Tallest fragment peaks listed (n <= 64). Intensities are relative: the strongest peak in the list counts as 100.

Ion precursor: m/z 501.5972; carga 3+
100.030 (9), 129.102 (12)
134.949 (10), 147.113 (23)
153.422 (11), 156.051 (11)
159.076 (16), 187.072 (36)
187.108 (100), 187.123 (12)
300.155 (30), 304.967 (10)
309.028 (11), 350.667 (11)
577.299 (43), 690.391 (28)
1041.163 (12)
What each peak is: 147.113 (y1 +K), 577.299 (y5), 690.391 (y6 +L), 129.102 (y1-H2O), 187.108 (a2), 159.076 (internal GE-CO), 187.072 (internal GE), 300.155 (internal GEI)
Putative peptide: DVGEIGEILGELMK 0.60
Observed mass: 1501.770 Da

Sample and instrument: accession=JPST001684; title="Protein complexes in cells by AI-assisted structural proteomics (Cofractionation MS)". Source species: Bacillus subtilis subsp. subtilis str. 168. Digest: trypsin. The instrument was Q Exactive.